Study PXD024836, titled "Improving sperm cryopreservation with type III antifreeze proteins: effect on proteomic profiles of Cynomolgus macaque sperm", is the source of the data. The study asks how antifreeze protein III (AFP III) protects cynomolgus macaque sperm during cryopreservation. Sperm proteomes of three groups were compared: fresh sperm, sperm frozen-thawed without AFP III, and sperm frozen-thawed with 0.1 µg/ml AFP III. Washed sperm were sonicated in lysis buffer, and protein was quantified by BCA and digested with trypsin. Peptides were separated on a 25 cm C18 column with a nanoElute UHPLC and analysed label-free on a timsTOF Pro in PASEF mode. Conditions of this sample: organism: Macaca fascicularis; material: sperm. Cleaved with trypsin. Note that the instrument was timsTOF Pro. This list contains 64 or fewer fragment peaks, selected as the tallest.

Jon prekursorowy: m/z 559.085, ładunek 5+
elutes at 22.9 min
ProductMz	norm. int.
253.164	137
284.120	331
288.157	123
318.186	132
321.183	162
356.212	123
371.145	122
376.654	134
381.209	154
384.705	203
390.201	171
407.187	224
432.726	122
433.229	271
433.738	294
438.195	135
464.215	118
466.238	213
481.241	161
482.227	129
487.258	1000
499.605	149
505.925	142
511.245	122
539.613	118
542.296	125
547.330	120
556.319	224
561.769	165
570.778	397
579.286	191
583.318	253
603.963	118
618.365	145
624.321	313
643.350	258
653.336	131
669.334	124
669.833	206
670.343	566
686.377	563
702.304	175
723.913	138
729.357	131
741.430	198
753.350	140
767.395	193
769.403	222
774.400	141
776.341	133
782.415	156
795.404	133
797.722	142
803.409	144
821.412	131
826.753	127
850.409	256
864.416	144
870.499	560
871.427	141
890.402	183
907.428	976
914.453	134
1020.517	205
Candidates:
1. TPVSSLRPEPPETGVSHLGPEHPNTR: 90%
Modifications: none; Chemical formula: C120H191N37O40; Intensity explained: 34%; Backbone bonds with an ion: 11 of 25; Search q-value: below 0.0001; Precursor neutral mass: 2790.389 Da
Annotation:
487.258 → y4
907.428 → y8
570.778 → y10-NH3²⁺
284.120 → GPE internal
624.321 → y5
850.409 → y7
1020.517 → y9
741.430 → b7
579.286 → y10²⁺
890.402 → y8-NH3
390.201 → y3
864.416 → y16²⁺
774.400 → b15²⁺
753.350 → y6